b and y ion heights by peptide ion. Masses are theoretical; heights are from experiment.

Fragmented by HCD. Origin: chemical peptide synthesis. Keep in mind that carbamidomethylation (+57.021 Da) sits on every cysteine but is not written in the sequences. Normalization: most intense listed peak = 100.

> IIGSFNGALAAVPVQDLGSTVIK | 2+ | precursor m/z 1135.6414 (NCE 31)
147.113 2% = y1,
227.175 6% = b2,
260.197 4% = y2,
284.197 3% = b3,
359.265 2% = y3,
371.229 4% = b4,
460.313 4% = y4,
518.297 2% = b5,
547.345 4% = y5,
604.366 13% = y6,
632.340 3% = b6,
689.362 3% = b7,
717.451 13% = y7,
760.399 10% = b8,
832.477 8% = y8,
873.483 5% = b9,
944.520 5% = b10,
960.536 6% = y9,
1015.557 5% = b11,
1059.604 1% = y10,
1114.625 5% = b12,
1156.657 100% = y11,
1255.726 23% = y12,
1326.763 26% = y13,
1397.800 29% = y14,
1510.884 16% = y15,
1581.921 3% = y16,
1638.943 6% = y17,
1752.985 3% = y18

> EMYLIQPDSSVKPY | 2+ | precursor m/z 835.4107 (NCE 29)
182.081 3% = y1,
261.090 55% = b2,
279.134 66% = y2,
407.229 36% = y3,
424.154 85% = b3,
446.724 2% = y8^2,
506.297 3% = y4,
537.238 49% = b4,
567.295 1% = y10^2,
593.329 4% = y5,
650.322 15% = b5,
680.361 12% = y6,
705.369 1% = y12^2,
778.380 7% = b6,
795.388 4% = y7,
892.441 100% = y8,
1020.500 27% = y9,
1133.584 33% = y10,
1246.668 13% = y11,
1409.731 7% = y12

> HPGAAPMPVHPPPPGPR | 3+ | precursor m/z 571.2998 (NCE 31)
175.119 8% = y1,
235.119 43% = b2,
262.153 11% = y5^2,
272.172 2% = y2,
310.679 17% = y6^2,
359.206 45% = y7^2,
380.184 3% = b8^2,
426.246 3% = y4,
427.735 10% = y8^2,
429.718 4% = b9^2,
434.215 9% = b5,
498.248 6% = b10^2,
523.299 15% = y5,
525.796 9% = y10^2,
620.352 27% = y6,
639.842 12% = y12^2,
662.308 16% = b7,
675.361 5% = y13^2,
710.880 3% = y14^2,
717.404 100% = y7,
739.390 19% = y15^2,
769.390 2% = b16^2,
787.917 14% = y16^2,
854.463 13% = y8,
858.429 29% = b9,
995.488 7% = b10,
1050.584 8% = y10,
1278.678 2% = y12

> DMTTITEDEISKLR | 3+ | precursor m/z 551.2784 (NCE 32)
247.075 45% = b2,
252.169 7% = y4^2,
288.203 13% = y2,
308.711 8% = y5^2,
348.122 8% = b3,
373.232 5% = y6^2,
416.298 9% = y3,
430.745 14% = y7^2,
495.267 16% = y8^2,
503.330 60% = y4,
545.791 100% = y9^2,
602.333 53% = y10^2,
616.414 27% = y5,
652.856 49% = y11^2,
703.380 55% = y12^2,
745.457 29% = y6,
860.484 54% = y7,
989.526 42% = y8,
1090.574 94% = y9,
1203.658 19% = y10